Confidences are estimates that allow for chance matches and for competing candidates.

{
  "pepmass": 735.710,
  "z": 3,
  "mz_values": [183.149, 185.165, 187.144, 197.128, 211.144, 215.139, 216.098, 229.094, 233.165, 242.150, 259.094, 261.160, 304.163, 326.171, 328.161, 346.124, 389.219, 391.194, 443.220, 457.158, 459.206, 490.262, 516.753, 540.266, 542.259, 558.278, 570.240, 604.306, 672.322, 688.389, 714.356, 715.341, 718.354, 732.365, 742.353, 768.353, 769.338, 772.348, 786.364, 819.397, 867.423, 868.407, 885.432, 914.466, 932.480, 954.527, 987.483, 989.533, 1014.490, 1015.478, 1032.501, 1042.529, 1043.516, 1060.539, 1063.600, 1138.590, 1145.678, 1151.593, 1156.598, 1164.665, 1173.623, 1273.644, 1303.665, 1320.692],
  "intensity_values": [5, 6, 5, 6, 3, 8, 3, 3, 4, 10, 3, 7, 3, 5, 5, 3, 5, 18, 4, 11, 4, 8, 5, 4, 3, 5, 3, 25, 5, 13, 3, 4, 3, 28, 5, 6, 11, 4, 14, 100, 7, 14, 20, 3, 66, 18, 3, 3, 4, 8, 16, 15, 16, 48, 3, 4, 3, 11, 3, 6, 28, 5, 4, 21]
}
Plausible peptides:
  LTEDVNNVFLQLSQNVSER [confident]
Modifications: none | Formula: C94H153N27O34 | Calculated monoisotopic mass: 2204.1073 Da | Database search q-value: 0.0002 | Measured neutral mass: 2204.108 Da | Residues whose order the peaks leave open: L1-T2, E3-D4, E18-R19
Fragment annotation:
187.144 → a2
197.128 → b2-H2O
215.139 → b2
216.098 → int SQ
229.094 → int NN
233.165 → int FL-CO
242.150 → int LQ
261.160 → int FL
304.163 → y2
326.171 → b3-H2O
328.161 → int VNN
346.124 → int TED
389.219 → int FLQ
391.194 → y3
459.206 → b4
490.262 → y4
540.266 → b5-H2O
558.278 → b5
604.306 → y5
672.322 → b6
714.356 → y6-H2O
715.341 → y6-NH3
732.365 → y6
768.353 → b7-H2O
769.338 → b7-NH3
786.364 → b7
819.397 → y7
867.423 → b8-H2O
868.407 → b8-NH3
885.432 → b8
914.466 → y8-H2O
932.480 → y8
987.483 → y17-NH3++
1014.490 → b9-H2O
1015.478 → b9-NH3
1032.501 → b9
1042.529 → y9-H2O
1043.516 → y9-NH3
1060.539 → y9
1156.598 → y10-NH3
1173.623 → y10
1273.644 → b11
1303.665 → y11-NH3
1320.692 → y11

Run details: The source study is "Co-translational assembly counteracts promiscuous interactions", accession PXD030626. Sample origin: Saccharomyces cerevisiae. Recorded for this sample: material: affinity pull-down eluate. The proteins underwent trypsin digestion. Acquisition instrument: Orbitrap Fusion Lumos. Fragments with a clear isotope pattern were recalculated as singly charged ions.